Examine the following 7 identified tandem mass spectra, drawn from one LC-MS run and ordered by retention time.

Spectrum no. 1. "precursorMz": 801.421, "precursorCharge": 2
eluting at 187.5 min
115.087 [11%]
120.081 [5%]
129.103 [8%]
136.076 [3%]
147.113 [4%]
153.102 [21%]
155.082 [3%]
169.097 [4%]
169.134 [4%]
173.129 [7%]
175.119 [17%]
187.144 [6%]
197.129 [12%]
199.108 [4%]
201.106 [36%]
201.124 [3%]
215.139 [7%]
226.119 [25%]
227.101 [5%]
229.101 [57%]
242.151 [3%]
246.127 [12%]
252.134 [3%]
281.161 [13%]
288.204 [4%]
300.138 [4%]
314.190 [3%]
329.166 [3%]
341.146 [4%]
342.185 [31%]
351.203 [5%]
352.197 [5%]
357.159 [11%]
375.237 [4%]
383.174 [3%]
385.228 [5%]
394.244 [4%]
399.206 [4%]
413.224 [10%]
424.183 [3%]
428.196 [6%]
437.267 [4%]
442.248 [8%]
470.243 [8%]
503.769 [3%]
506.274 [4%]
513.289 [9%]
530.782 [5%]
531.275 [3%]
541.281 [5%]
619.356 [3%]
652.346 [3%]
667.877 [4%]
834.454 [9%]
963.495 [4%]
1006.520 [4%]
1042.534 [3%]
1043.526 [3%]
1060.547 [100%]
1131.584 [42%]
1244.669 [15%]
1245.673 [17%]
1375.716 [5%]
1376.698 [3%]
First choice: GAPMLAPENTLMSLR picked at isotope +1 (0.99)
Chemical formula: C68H117N19O21S2; Monoisotopic mass: 1599.8113 Da; Bond coverage: 11 of 14; Order not fixed by the main ion series: G1-P3, N9-T10
Fragment assignments: 175.119 [y1]; 288.204 [y2]; 375.237 [y3]; 506.274 [y4]; 619.356 [y5]; 834.454 [y7]; 963.495 [y8]; 1060.547 [y9]; 530.782 [y9++]; 1131.584 [y10]; 1244.669 [y11]; 1375.716 [y12]; 226.119 [b3]; 357.159 [b4]; 470.243 [b5]; 541.281 [b6]; 1042.534 [y9-H2O]; 1043.526 [y9-NH3]; 329.166 [a4]; 442.248 [a5]; 513.289 [a6]; 169.097 [int(AP)]; 173.129 [int(SL-CO)]; 187.144 [int(TL-CO)]; 197.129 [int(TL-H2O)]; 199.108 [int(PE-CO)]; 201.106 [int(PM-CO)]; 201.124 [int(SL)]; 215.139 [int(TL)]; 227.101 [int(PE)]; 229.101 [int(PM)]; 300.138 [int(APM)]; 341.146 [int(PEN)]; 342.185 [int(PML)]; 413.224 [int(APML)]; 1245.673 [y11 isotope]

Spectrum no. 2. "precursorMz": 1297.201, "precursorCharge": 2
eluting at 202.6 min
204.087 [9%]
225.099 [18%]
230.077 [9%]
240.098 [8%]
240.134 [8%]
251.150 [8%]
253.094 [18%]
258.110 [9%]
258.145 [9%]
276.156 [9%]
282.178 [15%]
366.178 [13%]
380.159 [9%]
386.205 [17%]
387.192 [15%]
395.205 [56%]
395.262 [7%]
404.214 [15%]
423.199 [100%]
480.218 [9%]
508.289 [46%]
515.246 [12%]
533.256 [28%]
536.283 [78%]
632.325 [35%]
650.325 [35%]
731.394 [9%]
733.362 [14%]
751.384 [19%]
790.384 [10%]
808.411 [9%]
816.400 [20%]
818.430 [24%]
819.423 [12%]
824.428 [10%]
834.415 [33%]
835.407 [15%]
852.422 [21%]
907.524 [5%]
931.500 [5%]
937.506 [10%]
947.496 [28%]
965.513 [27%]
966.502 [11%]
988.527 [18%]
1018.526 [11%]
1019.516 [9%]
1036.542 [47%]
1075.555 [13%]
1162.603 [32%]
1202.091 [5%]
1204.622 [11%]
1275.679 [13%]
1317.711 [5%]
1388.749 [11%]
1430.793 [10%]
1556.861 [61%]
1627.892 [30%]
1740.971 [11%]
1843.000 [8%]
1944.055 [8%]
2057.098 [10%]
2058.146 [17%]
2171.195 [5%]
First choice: AVDHINTTIAPALISSGLSVVEQEK picked at isotope +1 (0.99)
Chemical formula: C113H190N30O39; Monoisotopic mass: 2591.3806 Da; Bond coverage: 19 of 24; Order not fixed by the main ion series: A1-H4, P11-A12, E24-K25
Fragment assignments: 276.156 [y2]; 404.214 [y3]; 533.256 [y4]; 632.325 [y5]; 731.394 [y6]; 818.430 [y7]; 931.500 [y8]; 988.527 [y9]; 1075.555 [y10]; 1162.603 [y11]; 1275.679 [y12]; 1388.749 [y13]; 1556.861 [y15]; 1627.892 [y16]; 1740.971 [y17]; 2057.098 [y20]; 423.199 [b4]; 536.283 [b5]; 650.325 [b6]; 751.384 [b7]; 852.422 [b8]; 965.513 [b9]; 1036.542 [b10]; 1204.622 [b12]; 1317.711 [b13]; 1430.793 [b14]; 386.205 [y3-H2O]; 387.192 [y3-NH3]; 515.246 [y4-H2O]; 733.362 [b7-H2O]; 834.415 [b8-H2O]; 835.407 [b8-NH3]; 947.496 [b9-H2O]; 1018.526 [b10-H2O]; 1019.516 [b10-NH3]; 1944.055 [b20-NH3]; 2171.195 [b22-H2O]; 258.145 [a3]; 395.205 [a4]; 508.289 [a5]; 824.428 [a8]; 937.506 [a9]; 225.099 [int(DH-CO)]; 240.098 [int(EQ-H2O)]; 240.134 [int(APA)]; 251.150 [int(HI)]; 253.094 [int(DH)]; 258.110 [int(EQ)]; 366.178 [int(DHI)]; 395.262 [int(PALI)]; 480.218 [int(DHIN)]

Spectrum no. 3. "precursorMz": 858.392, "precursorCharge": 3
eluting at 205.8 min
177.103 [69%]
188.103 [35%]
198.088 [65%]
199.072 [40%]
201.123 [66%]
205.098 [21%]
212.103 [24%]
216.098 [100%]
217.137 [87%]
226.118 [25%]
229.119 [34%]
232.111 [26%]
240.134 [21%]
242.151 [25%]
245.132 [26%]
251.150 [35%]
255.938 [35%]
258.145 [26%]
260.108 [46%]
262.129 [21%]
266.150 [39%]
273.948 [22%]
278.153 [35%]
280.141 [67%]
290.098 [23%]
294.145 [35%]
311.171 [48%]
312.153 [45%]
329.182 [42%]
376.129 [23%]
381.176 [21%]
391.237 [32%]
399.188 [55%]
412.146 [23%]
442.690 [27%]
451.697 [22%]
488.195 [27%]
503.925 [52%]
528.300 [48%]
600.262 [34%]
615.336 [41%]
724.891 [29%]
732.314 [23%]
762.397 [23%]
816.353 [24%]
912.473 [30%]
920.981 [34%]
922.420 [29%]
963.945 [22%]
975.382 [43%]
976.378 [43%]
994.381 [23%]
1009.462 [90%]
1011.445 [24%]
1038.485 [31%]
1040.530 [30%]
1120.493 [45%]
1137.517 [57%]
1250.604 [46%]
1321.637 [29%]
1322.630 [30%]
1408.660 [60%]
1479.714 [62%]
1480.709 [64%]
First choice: QSLSSDSQC[Carbamidomethyl]VASALQSC[Carbamidomethyl]FSHLMK picked at isotope +2 (0.85); QSLSSDSQ[Deamidated]C[Carbamidomethyl]VASALQSC[Carbamidomethyl]FSHLMK picked at isotope +1 (0.15)
The extra dalton could be deamidation or an isotope peak.
Chemical formula: C105H171N31O38S3; Monoisotopic mass: 2570.1563 Da; Bond coverage: 14 of 22; Order not fixed by the main ion series: Q1-S2, S4-V10, M22-K23
Fragment assignments (best match): 278.153 [y2]; 391.237 [y3]; 528.300 [y4]; 615.336 [y5]; 762.397 [y6]; 922.420 [y7]; 1009.462 [y8]; 1137.517 [y9]; 1250.604 [y10]; 1321.637 [y11]; 1408.660 [y12]; 1479.714 [y13]; 216.098 [b2]; 329.182 [b3]; 1120.493 [y9-NH3]; 198.088 [b2-H2O]; 199.072 [b2-NH3]; 311.171 [b3-H2O]; 312.153 [b3-NH3]; 399.188 [b4-NH3]; 600.262 [b6-H2O]; 975.382 [b9-H2O]; 976.378 [b9-NH3]; 188.103 [a2]; 201.123 [int(SL)]; 217.137 [int(LM-CO)]; 232.111 [int(C[Carbamidomethyl]V-CO)]; 240.134 [int(VAS-H2O)]; 242.151 [int(LQ)]; 245.132 [int(LM)]; 251.150 [int(HL)]; 258.145 [int(VAS)]; 260.108 [int(C[Carbamidomethyl]V)]; 290.098 [int(SSD)]; 376.129 [int(SQC[Carbamidomethyl])]; 1322.630 [y11 isotope]; 1480.709 [y13 isotope]

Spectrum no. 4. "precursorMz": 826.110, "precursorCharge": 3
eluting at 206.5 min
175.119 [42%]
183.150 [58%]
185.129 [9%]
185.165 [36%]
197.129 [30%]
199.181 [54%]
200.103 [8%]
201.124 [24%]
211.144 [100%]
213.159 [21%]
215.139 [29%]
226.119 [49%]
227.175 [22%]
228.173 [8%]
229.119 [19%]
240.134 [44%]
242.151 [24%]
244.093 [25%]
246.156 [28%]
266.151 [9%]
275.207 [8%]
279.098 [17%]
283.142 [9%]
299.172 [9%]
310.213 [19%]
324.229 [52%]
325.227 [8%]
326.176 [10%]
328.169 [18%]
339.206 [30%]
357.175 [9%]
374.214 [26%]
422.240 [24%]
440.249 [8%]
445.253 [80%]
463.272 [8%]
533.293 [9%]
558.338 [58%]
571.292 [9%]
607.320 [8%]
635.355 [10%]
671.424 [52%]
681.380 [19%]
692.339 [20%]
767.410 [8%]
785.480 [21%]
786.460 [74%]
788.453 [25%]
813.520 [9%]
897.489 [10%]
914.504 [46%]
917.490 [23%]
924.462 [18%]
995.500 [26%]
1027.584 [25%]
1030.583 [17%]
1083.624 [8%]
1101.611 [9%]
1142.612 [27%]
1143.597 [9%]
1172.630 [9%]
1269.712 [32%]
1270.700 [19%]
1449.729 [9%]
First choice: LTMPQLTLQGSYDLQDLLAQAR picked at isotope +1 (0.95)
Chemical formula: C108H179N29O35S; Monoisotopic mass: 2474.2839 Da; Bond coverage: 13 of 21; Order not fixed by the main ion series: L1-T2, M3-Q5, L6-Q9, G10-Y12
Fragment assignments: 175.119 [y1]; 246.156 [y2]; 374.214 [y3]; 445.253 [y4]; 558.338 [y5]; 671.424 [y6]; 786.460 [y7]; 914.504 [y8]; 1027.584 [y9]; 1142.612 [y10]; 1449.729 [y13]; 215.139 [b2]; 571.292 [b5]; 897.489 [y8-NH3]; 197.129 [b2-H2O]; 328.169 [b3-H2O]; 767.410 [b7-H2O]; 299.172 [int(LQG)]; 357.175 [int(DLQ)]; 440.249 [int(PQLT)]

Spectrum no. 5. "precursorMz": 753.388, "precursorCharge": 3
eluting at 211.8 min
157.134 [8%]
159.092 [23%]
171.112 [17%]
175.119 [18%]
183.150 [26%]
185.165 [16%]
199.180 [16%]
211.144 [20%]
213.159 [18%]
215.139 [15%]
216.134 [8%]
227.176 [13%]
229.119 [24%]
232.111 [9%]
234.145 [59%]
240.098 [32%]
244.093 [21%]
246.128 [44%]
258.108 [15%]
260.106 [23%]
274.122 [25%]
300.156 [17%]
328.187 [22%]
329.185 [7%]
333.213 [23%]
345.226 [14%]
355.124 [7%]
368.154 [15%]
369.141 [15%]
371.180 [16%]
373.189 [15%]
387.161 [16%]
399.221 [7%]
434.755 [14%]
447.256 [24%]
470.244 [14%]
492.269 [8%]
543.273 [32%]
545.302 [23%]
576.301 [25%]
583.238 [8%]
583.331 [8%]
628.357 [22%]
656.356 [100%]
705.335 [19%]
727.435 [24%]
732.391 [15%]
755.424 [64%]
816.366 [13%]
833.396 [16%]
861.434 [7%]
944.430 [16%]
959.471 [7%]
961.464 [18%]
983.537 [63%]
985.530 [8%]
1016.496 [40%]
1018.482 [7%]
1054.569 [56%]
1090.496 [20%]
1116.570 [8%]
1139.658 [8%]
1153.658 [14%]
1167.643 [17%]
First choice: RTPMGIVLDALEQQEENVSK picked at isotope +1 (0.99)
Chemical formula: C95H161N27O34S; Monoisotopic mass: 2256.1420 Da; Bond coverage: 14 of 19; Order not fixed by the main ion series: R1-G5, S19-K20
Fragment assignments: 234.145 [y2]; 333.213 [y3]; 447.256 [y4]; 576.301 [y5]; 705.335 [y6]; 833.396 [y7]; 961.464 [y8]; 1090.496 [y9]; 543.273 [b5]; 656.356 [b6]; 755.424 [b7]; 434.755 [b8++]; 983.537 [b9]; 492.269 [b9++]; 1054.569 [b10]; 1167.643 [b11]; 216.134 [y2-H2O]; 816.366 [y7-NH3]; 944.430 [y8-NH3]; 628.357 [a6]; 1139.658 [a11]; 171.112 [int(GI)]; 185.165 [int(IV-CO)]; 213.159 [int(IV)]; 229.119 [int(LD)]; 240.098 [int(EQ-H2O)]; 244.093 [int(EN)]; 258.108 [int(EQ)]; 300.156 [int(LDA)]; 328.187 [int(VLD)]; 399.221 [int(VLDA)]

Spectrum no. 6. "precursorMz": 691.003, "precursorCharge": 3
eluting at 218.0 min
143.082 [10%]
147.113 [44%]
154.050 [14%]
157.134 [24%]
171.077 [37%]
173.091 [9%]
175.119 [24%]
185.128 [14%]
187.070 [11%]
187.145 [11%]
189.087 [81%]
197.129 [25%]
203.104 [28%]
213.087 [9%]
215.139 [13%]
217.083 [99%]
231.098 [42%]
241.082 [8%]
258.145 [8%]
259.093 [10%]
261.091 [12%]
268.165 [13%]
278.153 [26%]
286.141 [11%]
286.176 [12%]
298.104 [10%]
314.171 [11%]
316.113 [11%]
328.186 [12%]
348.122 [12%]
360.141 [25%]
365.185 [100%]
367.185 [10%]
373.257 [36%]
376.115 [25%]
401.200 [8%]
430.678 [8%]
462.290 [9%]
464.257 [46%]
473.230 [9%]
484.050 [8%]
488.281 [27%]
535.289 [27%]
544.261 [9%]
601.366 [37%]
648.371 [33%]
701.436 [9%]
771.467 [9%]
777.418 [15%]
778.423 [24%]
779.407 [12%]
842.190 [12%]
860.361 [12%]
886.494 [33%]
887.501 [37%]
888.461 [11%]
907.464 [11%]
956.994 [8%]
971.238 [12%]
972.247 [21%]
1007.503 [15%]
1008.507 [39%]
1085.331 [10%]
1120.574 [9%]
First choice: SEMEDALTAITEELAVSMK picked at isotope +3 (0.99)
Chemical formula: C86H146N20O34S2; Monoisotopic mass: 2066.9752 Da; Bond coverage: 11 of 18; Order not fixed by the main ion series: S1-E2, E4-A9, T11-E12
Fragment assignments: 147.113 [y1]; 278.153 [y2]; 365.185 [y3]; 464.257 [y4]; 535.289 [y5]; 648.371 [y6]; 777.418 [y7]; 1007.503 [y9]; 1120.574 [y10]; 217.083 [b2]; 348.122 [b3]; 888.461 [y8-H2O]; 189.087 [a2]; 258.145 [int(AVS)]; 268.165 [int(ALT-H2O)]; 286.176 [int(ALT)]; 298.104 [int(EDA-H2O)]; 314.171 [int(ELA)]; 316.113 [int(EDA)]; 360.141 [int(TEE)]; 376.115 [int(MED)]; 401.200 [int(DALT)]; 778.423 [y7 isotope]; 1008.507 [y9 isotope]

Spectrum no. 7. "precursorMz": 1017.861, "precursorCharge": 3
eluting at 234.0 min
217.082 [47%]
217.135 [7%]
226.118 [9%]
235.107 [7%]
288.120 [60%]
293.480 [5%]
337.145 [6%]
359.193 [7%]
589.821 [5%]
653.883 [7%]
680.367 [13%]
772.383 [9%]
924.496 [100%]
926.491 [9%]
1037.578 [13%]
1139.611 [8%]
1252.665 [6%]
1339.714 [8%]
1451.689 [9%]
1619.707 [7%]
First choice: SEAVTGNLSYVLSFLESNTLPFSFASLR picked at isotope +2 (0.85)
Chemical formula: C139H213N33O44; Monoisotopic mass: 3048.5444 Da; Bond coverage: 8 of 27; Order not fixed by the main ion series: S1-E2, V4-L8, S9-E16, N18-T19, P21-F22, S23-R28
Fragment assignments: 680.367 [y6]; 924.496 [y8]; 1037.578 [y9]; 1252.665 [y11]; 1339.714 [y12]; 1139.611 [y20++]; 217.082 [b2]; 288.120 [b3]; 772.383 [b8]; 1451.689 [b14-NH3]; 235.107 [int(SF)]

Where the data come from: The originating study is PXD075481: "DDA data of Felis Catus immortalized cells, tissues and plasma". The biological source of the sample is Felis catus. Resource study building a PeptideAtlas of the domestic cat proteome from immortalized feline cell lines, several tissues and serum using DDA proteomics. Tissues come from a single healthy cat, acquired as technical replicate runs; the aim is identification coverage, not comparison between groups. Experimental condition: material: brain tissue; health: healthy. enzyme=trypsin. Acquired on Q Exactive HF with HCD.